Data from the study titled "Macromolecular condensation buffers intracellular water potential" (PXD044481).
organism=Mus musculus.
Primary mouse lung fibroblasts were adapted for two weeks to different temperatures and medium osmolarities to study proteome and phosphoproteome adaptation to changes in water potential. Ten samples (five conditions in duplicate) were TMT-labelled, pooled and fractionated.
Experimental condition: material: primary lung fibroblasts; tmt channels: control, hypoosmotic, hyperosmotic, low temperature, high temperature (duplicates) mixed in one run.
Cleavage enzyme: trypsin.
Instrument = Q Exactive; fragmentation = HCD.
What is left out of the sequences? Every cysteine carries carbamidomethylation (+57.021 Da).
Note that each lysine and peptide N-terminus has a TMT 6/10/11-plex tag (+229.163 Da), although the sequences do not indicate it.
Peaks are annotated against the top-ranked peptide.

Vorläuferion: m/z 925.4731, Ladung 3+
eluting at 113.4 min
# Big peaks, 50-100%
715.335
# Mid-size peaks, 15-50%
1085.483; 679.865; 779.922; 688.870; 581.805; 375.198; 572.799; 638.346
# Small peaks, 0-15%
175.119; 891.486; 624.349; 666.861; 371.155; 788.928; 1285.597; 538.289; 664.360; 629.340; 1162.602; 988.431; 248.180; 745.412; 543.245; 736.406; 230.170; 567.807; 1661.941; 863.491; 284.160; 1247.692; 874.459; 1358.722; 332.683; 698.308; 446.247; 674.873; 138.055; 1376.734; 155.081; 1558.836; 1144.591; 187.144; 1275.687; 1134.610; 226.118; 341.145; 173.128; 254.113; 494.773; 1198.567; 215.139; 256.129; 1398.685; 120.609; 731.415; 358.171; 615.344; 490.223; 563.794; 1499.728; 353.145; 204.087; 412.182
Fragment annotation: [(175.119, "y1 +R"), (375.198, "y3 +AE"), (490.223, "y4 +D"), (715.335, "y6 +PQ"), (358.171, "y6++"), (988.431, "y9 +GTD"), (1085.483, "y10 +P"), (543.245, "y10++"), (1198.567, "y11 +L"), (1285.597, "y12 +S"), (1398.685, "y13 +I"), (1499.728, "y14 +T"), (664.360, "b3 +RYD"), (332.683, "b3++"), (891.486, "b6 +VGA"), (446.247, "b6++"), (494.773, "b7++ +P"), (538.289, "b8++ +S"), (1162.602, "b9 +S"), (581.805, "b9++"), (1275.687, "b10 +I"), (638.346, "b10++"), (1376.734, "b11 +T"), (688.870, "b11++"), (745.412, "b12++ +I"), (788.928, "b13++ +S"), (698.308, "y6-NH3"), (874.459, "b6-NH3"), (1144.591, "b9-H2O"), (572.799, "b9-H2O++"), (629.340, "b10-H2O++"), (1358.722, "b11-H2O"), (679.865, "b11-H2O++"), (736.406, "b12-H2O++"), (1558.836, "b13-H2O"), (779.922, "b13-H2O++"), (863.491, "a6"), (1134.610, "a9"), (1247.692, "a10"), (155.081, "int. PG"), (187.144, "int. IT-CO"), (215.139, "int. IT"), (226.118, "int. PQ"), (256.129, "int. APS"), (341.145, "int. DPQ"), (371.155, "int. PGTD"), (412.182, "int. PQDA"), (230.170, "whole tag")]
Potential peptides: {"RYDVGAPSSITISLPGTDPQDAER": "secure"}
Elemental formula: C116[13C]4H193N32[15N]O42; Theoretical neutral mass: 2773.4085 Da; Error: -4.0 ppm; Share of listed intensity explained: 88%; Bond coverage: 15 of 23; Taxon: Mus musculus; Observed mass: 2773.397 Da